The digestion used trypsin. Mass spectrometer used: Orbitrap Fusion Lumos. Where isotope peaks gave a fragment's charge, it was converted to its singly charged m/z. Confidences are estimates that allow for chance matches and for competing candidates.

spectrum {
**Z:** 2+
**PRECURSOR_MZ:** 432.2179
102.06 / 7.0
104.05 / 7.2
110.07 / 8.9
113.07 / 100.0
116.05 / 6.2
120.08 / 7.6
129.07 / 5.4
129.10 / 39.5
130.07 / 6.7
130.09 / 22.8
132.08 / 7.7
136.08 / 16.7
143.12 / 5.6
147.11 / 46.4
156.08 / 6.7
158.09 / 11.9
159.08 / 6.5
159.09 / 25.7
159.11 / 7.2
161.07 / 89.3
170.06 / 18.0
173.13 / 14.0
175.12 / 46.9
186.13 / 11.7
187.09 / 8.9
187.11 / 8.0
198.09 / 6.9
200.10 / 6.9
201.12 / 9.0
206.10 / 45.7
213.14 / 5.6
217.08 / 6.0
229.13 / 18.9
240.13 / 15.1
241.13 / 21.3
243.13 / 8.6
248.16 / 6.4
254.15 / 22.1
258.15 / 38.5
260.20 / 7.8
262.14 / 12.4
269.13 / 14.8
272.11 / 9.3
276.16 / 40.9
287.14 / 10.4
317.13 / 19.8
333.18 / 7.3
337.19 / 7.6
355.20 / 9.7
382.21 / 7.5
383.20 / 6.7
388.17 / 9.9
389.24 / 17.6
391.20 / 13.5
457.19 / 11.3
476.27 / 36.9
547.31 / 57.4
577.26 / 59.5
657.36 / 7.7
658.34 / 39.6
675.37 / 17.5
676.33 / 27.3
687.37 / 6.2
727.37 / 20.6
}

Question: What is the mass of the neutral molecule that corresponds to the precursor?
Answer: It is 862.421 Da, since (m/z − 1.00728) × 2 gives that value.

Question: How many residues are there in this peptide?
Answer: 7 residues long.

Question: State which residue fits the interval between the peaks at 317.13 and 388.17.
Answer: gap=71.04; residue=alanine (A); residue mass=71.04

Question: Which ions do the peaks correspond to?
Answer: 147.11 y1 +K | 276.16 y2 +E | 389.24 y3 +I | 476.27 y4 +S | 547.31 y5 +A | 675.37 y6 +Q | 317.13 b2 +(cam)-MQ | 388.17 b3 +A | 129.10 y1-H2O | 130.09 y1-NH3 | 258.15 y2-H2O | 657.36 y6-H2O | 658.34 y6-NH3 | 457.19 b4-H2O | 161.07 a1 | 269.13 internal QAS-H2O | 287.14 internal QAS | 102.06 imm(E) | 104.05 imm(M)

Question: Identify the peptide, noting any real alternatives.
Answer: (cam)-MQASIEK, 90%

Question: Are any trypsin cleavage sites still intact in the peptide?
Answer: The peptide contains none.

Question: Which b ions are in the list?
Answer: b2 and b3.